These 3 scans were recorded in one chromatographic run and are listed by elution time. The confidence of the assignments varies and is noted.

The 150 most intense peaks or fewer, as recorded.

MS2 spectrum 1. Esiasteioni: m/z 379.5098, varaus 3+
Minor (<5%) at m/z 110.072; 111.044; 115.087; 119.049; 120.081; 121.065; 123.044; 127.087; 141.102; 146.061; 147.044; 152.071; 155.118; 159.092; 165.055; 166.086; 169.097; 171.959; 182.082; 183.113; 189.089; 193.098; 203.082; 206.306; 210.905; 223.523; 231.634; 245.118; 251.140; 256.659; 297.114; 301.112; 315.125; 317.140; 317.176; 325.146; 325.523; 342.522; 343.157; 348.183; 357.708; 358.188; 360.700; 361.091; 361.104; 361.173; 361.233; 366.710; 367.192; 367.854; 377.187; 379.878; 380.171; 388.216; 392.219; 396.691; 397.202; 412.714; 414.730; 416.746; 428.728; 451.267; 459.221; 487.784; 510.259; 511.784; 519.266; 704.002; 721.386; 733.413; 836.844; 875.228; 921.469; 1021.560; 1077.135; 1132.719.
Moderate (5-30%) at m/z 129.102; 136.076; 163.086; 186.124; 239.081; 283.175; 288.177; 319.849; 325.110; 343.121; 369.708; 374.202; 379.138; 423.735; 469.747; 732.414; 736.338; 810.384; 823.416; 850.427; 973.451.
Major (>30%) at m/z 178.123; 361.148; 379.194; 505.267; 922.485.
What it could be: no reliable match

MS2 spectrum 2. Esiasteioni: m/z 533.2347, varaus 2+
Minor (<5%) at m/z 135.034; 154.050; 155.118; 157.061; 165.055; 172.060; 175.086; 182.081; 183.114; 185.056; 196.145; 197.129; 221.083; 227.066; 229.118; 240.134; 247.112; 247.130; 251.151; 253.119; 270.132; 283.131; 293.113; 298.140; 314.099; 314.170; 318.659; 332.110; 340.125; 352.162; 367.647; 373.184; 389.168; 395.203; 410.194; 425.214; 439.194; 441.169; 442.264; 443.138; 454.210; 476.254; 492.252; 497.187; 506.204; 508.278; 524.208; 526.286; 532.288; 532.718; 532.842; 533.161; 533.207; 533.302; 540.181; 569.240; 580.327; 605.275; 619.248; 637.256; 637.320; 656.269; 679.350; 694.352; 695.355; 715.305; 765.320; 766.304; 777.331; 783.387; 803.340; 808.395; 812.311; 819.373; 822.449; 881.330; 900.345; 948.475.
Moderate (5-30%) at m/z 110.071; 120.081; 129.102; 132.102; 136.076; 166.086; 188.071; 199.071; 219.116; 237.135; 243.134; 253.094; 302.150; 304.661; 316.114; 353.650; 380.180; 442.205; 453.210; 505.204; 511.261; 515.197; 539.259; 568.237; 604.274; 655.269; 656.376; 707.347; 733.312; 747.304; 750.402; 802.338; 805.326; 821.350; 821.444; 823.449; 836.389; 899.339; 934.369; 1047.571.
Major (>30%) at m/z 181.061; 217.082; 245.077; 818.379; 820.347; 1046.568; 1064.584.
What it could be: unassigned
Seems to contain ions of: DESEVHDSF/2 at m/z 532.71, with 166.086 -> y1; 245.077 -> b2; 253.119 -> y2; 332.110 -> b3; 505.204 -> y4; 604.274 -> y5; 733.312 -> y6; 812.311 -> b7; 820.347 -> y7; 899.339 -> b8

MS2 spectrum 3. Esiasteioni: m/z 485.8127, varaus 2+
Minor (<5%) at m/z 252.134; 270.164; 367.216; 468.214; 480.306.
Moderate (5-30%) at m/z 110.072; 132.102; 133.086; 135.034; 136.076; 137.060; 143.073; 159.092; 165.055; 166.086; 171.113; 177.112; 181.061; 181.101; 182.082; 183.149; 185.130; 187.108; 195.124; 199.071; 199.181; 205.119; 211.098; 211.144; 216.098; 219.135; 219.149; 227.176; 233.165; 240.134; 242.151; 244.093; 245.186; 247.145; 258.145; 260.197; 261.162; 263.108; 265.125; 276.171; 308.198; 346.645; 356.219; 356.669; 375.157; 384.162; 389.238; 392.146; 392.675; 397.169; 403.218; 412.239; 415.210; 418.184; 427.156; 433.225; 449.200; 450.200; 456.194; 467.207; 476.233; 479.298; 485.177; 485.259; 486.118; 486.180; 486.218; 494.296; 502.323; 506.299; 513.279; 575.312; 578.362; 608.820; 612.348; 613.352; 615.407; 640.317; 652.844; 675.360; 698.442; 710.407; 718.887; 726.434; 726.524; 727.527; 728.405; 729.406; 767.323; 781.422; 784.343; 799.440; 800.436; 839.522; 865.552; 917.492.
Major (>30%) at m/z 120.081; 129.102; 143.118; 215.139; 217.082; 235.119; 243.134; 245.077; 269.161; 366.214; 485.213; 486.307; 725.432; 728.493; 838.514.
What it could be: {"LELIEKLL": 0.40, "LELIIEKL": 0.20, "IEILLEKL": 0.20}
Interpreted peaks, taking the likeliest candidate: 132.102 -> y1; 245.186 -> y2; 502.323 -> y4; 615.407 -> y5; 728.493 -> y6; 243.134 -> b2; 356.219 -> b3; 227.176 -> y2-H2O; 215.139 -> a2
Apparently also in the isolation window: NELRVLLL/2 at m/z 485.31, with 244.093 -> b2; 513.279 -> b4; 612.348 -> b5; 725.432 -> b6; 726.524 -> y6; 838.514 -> b7

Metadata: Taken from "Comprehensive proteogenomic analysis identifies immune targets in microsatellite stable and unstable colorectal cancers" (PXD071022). Species sampled: Homo sapiens. The sample: material: primary tumor tissue (large intestine); clinical group: colorectal adenocarcinoma; extract: HLA class I peptides (W6/32 immunoprecipitation). The peptides were measured without protease digestion. Instrument used: Orbitrap Ascend.